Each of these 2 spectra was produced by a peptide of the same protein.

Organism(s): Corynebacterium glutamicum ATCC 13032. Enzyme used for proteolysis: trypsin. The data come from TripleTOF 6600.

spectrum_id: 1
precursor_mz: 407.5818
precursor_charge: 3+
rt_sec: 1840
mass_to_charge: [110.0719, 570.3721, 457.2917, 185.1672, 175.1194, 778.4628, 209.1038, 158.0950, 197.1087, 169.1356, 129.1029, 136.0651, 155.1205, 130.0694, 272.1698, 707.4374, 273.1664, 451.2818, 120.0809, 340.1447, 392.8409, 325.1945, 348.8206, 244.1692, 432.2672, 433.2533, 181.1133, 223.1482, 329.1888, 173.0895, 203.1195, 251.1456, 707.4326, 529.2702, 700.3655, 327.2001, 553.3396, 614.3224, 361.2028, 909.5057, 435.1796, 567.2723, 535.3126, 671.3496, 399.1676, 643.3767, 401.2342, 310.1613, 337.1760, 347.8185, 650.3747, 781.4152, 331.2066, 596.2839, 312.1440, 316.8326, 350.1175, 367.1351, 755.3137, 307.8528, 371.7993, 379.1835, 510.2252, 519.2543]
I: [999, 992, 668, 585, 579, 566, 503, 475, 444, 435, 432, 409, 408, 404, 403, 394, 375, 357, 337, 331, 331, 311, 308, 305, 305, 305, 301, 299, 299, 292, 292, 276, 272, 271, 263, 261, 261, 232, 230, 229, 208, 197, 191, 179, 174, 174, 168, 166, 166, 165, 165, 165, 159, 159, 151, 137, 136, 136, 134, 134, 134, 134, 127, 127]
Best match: VIVMAHLGRPK [almost certain]
Fragment matches: 110.0719 imm(H), 570.3721 y5, 457.2917 y4, 185.1672 a2, 778.4628 y7, 129.1029 y1-H2O, 340.1447 internal MAH, 244.1692 y2, 707.4326 y6, 553.3396 y5-NH3, 909.5057 y8

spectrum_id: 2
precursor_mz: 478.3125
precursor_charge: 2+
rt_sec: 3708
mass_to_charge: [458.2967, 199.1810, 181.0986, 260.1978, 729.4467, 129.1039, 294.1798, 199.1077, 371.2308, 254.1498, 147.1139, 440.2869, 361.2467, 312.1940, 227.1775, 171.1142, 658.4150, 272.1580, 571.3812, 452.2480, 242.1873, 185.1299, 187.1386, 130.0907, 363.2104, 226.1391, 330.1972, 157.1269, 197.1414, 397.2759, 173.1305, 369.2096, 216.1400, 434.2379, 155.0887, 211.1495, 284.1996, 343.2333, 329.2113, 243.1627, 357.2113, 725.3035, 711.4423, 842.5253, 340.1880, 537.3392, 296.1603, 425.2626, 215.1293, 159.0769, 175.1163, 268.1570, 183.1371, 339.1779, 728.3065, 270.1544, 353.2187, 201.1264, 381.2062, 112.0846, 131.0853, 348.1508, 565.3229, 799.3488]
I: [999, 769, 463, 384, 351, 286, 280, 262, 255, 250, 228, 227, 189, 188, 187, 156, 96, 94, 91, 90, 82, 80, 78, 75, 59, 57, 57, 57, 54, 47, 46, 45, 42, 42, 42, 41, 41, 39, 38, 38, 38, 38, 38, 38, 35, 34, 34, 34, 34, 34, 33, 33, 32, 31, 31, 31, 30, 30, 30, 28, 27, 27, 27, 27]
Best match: IIASLPTLK [almost certain]
Fragment matches: 458.2967 y4, 199.1810 a2, 181.0986 internal PT-H2O, 260.1978 y2, 729.4467 y7, 129.1039 y1-H2O, 294.1798 internal LPT-H2O, 199.1077 internal PT, 147.1139 y1, 440.2869 y4-H2O, 361.2467 y3, 312.1940 internal LPT, 227.1775 b2, 171.1142 internal PT-CO, 658.4150 y6, 571.3812 y5, 242.1873 y2-H2O, 185.1299 internal IA, 343.2333 y3-H2O, 711.4423 y7-H2O, 842.5253 y8, 159.0769 internal AS

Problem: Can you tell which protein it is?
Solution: Phosphoglycerate kinase (pgk, Q01655).

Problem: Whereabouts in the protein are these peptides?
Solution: IIASLPTLK (41-49), VIVMAHLGRPK (58-68).

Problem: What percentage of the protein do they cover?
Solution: The peptides cover 20 of the 405 residues, i.e. 5%.